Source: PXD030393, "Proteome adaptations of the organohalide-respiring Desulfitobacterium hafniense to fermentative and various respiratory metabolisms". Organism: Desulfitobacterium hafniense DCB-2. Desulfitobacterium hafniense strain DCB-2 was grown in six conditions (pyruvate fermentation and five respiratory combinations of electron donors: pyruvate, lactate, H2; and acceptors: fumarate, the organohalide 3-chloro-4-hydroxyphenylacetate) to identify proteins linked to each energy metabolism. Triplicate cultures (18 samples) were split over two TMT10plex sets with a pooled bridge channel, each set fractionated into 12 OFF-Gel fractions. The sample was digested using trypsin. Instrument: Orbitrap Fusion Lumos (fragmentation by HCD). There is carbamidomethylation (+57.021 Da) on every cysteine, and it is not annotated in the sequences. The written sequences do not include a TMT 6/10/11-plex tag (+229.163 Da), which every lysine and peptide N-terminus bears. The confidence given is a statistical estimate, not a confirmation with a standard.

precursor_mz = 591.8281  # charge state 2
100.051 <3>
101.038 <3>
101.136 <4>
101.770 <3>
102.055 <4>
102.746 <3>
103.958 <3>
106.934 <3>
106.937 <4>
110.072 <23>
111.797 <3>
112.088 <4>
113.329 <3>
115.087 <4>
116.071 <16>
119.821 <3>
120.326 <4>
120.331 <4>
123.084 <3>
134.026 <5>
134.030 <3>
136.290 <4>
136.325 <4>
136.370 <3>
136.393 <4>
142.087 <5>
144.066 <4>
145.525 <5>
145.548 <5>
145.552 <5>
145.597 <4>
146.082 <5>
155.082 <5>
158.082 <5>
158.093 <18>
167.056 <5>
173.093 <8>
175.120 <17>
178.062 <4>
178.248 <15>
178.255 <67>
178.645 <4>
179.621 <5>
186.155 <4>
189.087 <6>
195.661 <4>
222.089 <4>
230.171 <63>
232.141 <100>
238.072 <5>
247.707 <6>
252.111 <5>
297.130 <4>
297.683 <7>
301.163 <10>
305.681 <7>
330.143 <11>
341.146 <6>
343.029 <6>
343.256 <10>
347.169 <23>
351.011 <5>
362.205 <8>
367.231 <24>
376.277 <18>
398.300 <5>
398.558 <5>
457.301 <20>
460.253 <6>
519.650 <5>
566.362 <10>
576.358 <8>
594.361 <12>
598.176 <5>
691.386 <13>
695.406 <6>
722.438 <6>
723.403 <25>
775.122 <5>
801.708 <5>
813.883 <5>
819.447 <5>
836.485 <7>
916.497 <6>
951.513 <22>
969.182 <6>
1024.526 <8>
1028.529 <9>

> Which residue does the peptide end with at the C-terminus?
Arginine (R)

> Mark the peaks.
- y(1), 175.120
- y(2), 232.141
- y(3), 347.169
- y(4), 460.253
- b(1), 343.256
- b(2), 457.301
- b(3), 594.361
- b(4), 723.403
- b(4)^2+, 362.205
- b(5), 836.485
- b(6), 951.513
- y(1)-NH3, 158.093
- y(3)-NH3, 330.143
- a(3), 566.362
- a(4), 695.406
- imm E, 102.055
- imm H, 110.072
- imm R-NH3, 112.088
- tag ion, 230.171

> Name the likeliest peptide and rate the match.
LNHELN[Deamidated]GR
Confidence: near certain

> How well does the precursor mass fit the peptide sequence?
Error +5.1 ppm vs. calculated m/z 591.8251.

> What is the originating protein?
DUF3893 domain-containing protein (Dhaf_0647, B8FVS6), residues 507 to 514.

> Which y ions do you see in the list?
y1, y2, y3 and y4.